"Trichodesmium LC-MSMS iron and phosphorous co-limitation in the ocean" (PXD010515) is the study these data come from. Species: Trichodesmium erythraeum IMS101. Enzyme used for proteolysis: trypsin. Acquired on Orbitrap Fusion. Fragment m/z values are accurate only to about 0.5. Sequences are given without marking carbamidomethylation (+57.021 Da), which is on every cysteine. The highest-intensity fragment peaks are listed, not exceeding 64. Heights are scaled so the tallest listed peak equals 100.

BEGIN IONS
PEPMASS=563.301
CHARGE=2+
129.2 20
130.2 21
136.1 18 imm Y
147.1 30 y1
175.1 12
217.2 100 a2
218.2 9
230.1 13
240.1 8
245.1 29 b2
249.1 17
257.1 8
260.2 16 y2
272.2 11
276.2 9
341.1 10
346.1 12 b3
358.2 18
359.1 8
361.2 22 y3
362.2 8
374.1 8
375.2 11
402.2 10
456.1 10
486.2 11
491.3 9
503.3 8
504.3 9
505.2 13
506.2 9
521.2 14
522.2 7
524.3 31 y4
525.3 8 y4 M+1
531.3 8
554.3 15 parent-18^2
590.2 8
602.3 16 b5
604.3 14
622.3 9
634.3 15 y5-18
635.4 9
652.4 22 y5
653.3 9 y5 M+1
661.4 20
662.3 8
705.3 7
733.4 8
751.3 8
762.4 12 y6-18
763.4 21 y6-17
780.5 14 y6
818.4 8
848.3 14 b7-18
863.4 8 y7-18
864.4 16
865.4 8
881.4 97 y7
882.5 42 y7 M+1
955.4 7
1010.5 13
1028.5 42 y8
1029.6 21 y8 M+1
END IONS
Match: PFTQQYTLK (confidence 0.99)
Monoisotopic mass: 1124.5866 Da | Share of listed intensity explained: 58% | Measured neutral mass: 1124.587 Da